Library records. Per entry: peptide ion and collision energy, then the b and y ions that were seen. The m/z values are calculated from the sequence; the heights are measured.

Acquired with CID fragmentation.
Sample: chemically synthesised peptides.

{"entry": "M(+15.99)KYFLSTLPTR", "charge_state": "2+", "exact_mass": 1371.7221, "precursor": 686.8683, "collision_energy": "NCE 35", "peak_mz": [276.138,276.167,294.179,373.219,394.237,439.201,444.220,486.303,500.762,549.289,549.303,586.269,587.351,613.351,674.383,699.353,786.385,787.467,887.433,934.536,1000.517,1097.570,1097.599,1198.618,1225.694], "int": [231,231,2,341,8,421,3,157,2,6,6,203,218,41,659,165,78,489,57,999,244,810,810,16,17], "assignment": ["b(2)","y(2)","y(5)^2","y(3)","y(7)^2","b(3)","b(7)^2","y(4)","b(8)^2","b(9)^2","y(9)^2","b(4)","y(5)","y(10)^2","y(6)","b(5)","b(6)","y(7)","b(7)","y(8)","b(8)","b(9)","y(9)","b(10)","y(10)"]}

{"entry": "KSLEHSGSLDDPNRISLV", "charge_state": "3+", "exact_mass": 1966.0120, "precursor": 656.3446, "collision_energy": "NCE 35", "peak_mz": [216.134,231.170,294.197,298.164,318.202,329.218,341.680,351.219,370.190,399.745,413.706,431.286,457.259,458.261,470.248,527.762,571.314,585.275,587.388,595.320,633.802,643.341,682.352,686.857,690.823,701.430,739.373,755.386,768.874,798.483,819.908,825.416,826.405,868.932,876.450,913.510,919.966,925.474,939.489,1028.537,1054.516,1141.621,1169.543,1228.653,1285.675,1372.707,1509.766], "int": [1,46,4,13,13,12,18,4,11,109,29,18,24,17,123,167,17,376,28,49,23,25,22,12,12,26,14,36,113,365,13,361,121,762,16,103,253,999,24,81,29,7,55,4,4,3,1], "assignment": ["b(2)","y(2)","y(5)^2","b(5)^2","y(3)","b(3)","b(6)^2","y(6)^2","b(7)^2","y(7)^2","b(8)^2","y(4)","y(8)^2","b(4)","b(9)^2","b(10)^2","y(10)^2","b(11)^2","y(5)","b(5)","b(12)^2","y(12)^2","b(6)","y(13)^2","b(13)^2","y(6)","b(7)","y(14)^2","b(14)^2","y(7)","y(15)^2","b(15)^2","b(8)","b(16)^2","y(16)^2","y(8)","y(17)^2","b(17)^2","b(9)","y(9)","b(10)","y(10)","b(11)","y(11)","y(12)","y(13)","y(14)"]}

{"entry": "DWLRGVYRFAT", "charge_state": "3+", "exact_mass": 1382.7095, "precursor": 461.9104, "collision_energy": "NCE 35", "peak_mz": [191.103,247.640,286.153,302.114,314.664,329.171,338.171,364.198,378.706,407.216,415.198,445.730,485.267,494.272,523.780,541.809,571.299,597.314,628.320,632.833,634.849,657.336,727.389,756.404,813.425,890.452], "int": [2,1,20,208,5,23,3,108,5,9,11,20,110,23,17,999,12,29,11,389,18,207,21,1,9,1], "assignment": ["y(2)","y(4)^2","b(4)^2","b(2)","b(5)^2","y(5)^2","y(3)","b(6)^2","y(6)^2","y(7)^2","b(3)","b(7)^2","y(8)^2","y(4)","b(8)^2","y(9)^2","b(4)","b(9)^2","b(5)","b(10)^2","y(10)^2","y(5)","b(6)","y(6)","y(7)","b(7)"]}

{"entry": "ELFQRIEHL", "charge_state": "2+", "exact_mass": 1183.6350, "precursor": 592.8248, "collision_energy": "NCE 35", "peak_mz": [243.134,269.161,334.198,337.685,390.202,394.227,398.203,398.227,471.761,511.287,518.261,527.277,528.303,667.389,674.362,787.446,795.447,916.489,942.516,1053.548,1055.600], "int": [50,192,5,6,48,5,88,88,237,48,601,999,659,59,62,102,101,395,111,65,12], "assignment": ["b(2)","y(2)","y(5)^2","b(5)^2","b(3)","b(6)^2","y(3)","y(6)^2","y(7)^2","y(4)","b(4)","b(8)^2","y(8)^2","y(5)","b(5)","b(6)","y(6)","b(7)","y(7)","b(8)","y(8)"]}

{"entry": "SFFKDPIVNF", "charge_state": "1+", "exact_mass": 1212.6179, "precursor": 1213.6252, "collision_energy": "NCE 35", "peak_mz": [379.198,382.176,492.282,510.271,589.334,625.298,704.361,722.351,832.456,835.435,934.503,979.525,1048.546,1126.593], "int": [16,21,11,44,284,435,79,37,96,262,999,121,418,5], "assignment": ["y(3)","b(3)","y(4)","b(4)","y(5)","b(5)","y(6)","b(6)","y(7)","b(7)","b(8)","y(8)","b(9)","y(9)"]}

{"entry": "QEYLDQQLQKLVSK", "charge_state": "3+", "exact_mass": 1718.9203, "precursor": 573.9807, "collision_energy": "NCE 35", "peak_mz": [167.110,234.145,258.108,287.700,333.213,351.729,408.271,421.172,446.297,472.300,534.256,536.330,574.392,593.843,637.822,649.283,650.385,694.364,702.451,731.917,743.899,777.341,787.415,796.438,815.535,905.400,943.594,1018.484,1071.652,1146.543], "int": [5,49,27,34,34,15,57,16,41,112,8,648,11,999,3,41,754,9,33,765,14,5,43,38,19,2,8,8,1,3], "assignment": ["y(3)^2","y(2)","b(2)","y(5)^2","y(3)","y(6)^2","y(7)^2","b(3)","y(4)","y(8)^2","b(4)","y(9)^2","y(5)","y(10)^2","b(10)^2","b(5)","y(11)^2","b(11)^2","y(6)","y(12)^2","b(12)^2","b(6)","b(13)^2","y(13)^2","y(7)","b(7)","y(8)","b(8)","y(9)","b(9)"]}

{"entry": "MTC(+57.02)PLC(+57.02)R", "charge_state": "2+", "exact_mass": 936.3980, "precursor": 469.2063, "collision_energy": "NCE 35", "peak_mz": [175.119,233.095,273.147,335.150,353.162,393.126,403.686,448.234,490.179,545.286,603.263,705.317,763.294,806.365], "int": [28,220,4,47,873,200,162,29,7,999,22,833,27,160], "assignment": ["y(1)","b(2)","y(4)^2","y(2)","y(5)^2","b(3)","y(6)^2","y(3)","b(4)","y(4)","b(5)","y(5)","b(6)","y(6)"]}

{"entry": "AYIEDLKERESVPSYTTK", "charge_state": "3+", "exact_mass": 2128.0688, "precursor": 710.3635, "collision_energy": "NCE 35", "peak_mz": [235.108,248.160,300.155,348.192,348.682,349.208,398.216,417.224,441.732,477.234,481.745,506.253,512.271,559.796,584.304,592.261,599.304,624.317,648.825,667.833,696.356,705.345,712.873,717.367,765.894,769.415,795.425,809.410,826.928,833.440,882.457,890.941,891.449,941.465,947.991,962.483,991.989,1011.499,1029.523,1118.584,1167.600,1247.627,1296.643,1334.659,1433.727,1530.780,1617.812], "int": [73,12,3,46,46,29,3,2,4,19,2,5,13,38,77,49,21,83,127,27,384,3,2,16,6,298,28,33,405,12,227,13,866,33,999,20,32,112,34,2,8,3,3,4,28,1,2], "assignment": ["b(2)","y(2)","y(5)^2","b(3)","y(6)^2","y(3)","y(7)^2","b(7)^2","y(8)^2","b(4)","b(8)^2","y(9)^2","y(4)","b(9)^2","y(10)^2","b(5)","y(5)","b(10)^2","y(11)^2","b(11)^2","y(6)","b(6)","y(12)^2","b(12)^2","b(13)^2","y(13)^2","y(7)","b(14)^2","y(14)^2","b(7)","y(8)","b(15)^2","y(15)^2","b(16)^2","y(16)^2","b(8)","b(17)^2","y(9)","y(17)^2","b(9)","y(10)","b(10)","y(11)","b(11)","b(12)","b(13)","b(14)"]}